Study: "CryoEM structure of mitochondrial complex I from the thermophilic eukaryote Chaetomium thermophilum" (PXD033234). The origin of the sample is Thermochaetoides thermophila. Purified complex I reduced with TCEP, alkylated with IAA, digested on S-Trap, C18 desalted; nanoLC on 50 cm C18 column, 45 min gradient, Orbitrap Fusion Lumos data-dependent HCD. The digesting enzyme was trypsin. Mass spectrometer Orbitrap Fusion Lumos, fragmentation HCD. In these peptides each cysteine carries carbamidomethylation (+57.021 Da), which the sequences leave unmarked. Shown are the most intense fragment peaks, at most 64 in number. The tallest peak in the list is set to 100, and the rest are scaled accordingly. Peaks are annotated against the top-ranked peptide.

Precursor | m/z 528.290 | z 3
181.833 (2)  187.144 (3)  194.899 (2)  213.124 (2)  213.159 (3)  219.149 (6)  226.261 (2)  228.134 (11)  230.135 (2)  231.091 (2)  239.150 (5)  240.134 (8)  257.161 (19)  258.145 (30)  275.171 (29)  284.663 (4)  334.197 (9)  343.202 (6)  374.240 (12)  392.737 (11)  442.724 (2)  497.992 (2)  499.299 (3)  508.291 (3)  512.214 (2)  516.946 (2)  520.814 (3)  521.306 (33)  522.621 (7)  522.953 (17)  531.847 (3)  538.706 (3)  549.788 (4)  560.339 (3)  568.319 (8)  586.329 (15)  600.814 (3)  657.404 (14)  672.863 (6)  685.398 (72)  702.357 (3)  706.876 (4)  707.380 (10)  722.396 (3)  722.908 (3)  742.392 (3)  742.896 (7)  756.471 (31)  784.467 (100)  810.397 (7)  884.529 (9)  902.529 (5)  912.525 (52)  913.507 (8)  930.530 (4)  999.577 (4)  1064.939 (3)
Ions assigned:
ion	m/z
y_8	784.467
y_12++	586.329
int. GGL	228.134
y_8++	392.737
y_5	499.299
Proposed peptides: {"NTVPGDKSALTPGGLR": "40%", "none of these": "60%"}
Measured neutral mass: 1581.848 Da